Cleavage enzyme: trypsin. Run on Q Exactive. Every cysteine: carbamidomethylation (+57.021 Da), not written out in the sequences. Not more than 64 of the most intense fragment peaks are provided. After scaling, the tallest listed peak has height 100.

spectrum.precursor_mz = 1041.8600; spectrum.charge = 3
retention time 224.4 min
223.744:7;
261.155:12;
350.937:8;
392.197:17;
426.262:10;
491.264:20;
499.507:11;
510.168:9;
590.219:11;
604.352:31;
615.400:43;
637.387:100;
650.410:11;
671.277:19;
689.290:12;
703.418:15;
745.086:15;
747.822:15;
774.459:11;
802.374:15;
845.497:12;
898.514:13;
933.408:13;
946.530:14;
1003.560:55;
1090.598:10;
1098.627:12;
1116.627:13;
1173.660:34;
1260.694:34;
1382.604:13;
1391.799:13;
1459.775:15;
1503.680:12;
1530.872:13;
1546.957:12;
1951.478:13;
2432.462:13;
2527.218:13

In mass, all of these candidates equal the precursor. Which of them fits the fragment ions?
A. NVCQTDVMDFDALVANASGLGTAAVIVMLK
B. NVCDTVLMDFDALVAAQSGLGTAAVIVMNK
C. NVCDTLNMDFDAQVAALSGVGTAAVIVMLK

NVCDTVLMDFDALVAAQSGLGTAAVIVMNK, labeled B.

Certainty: confident, 99%
Labelled peaks: 261.155 is y2, 392.197 is y3, 491.264 is y4, 604.352 is y5, 703.418 is y6, 774.459 is y7, 845.497 is y8, 946.530 is y9, 1003.560 is y10, 1116.627 is y11, 1173.660 is y12, 1260.694 is y13, 1459.775 is y15, 590.219 is b5, 689.290 is b6, 802.374 is b7, 933.408 is b8, 1098.627 is y11-18, 898.514 is y19-18^2, 671.277 is b6-18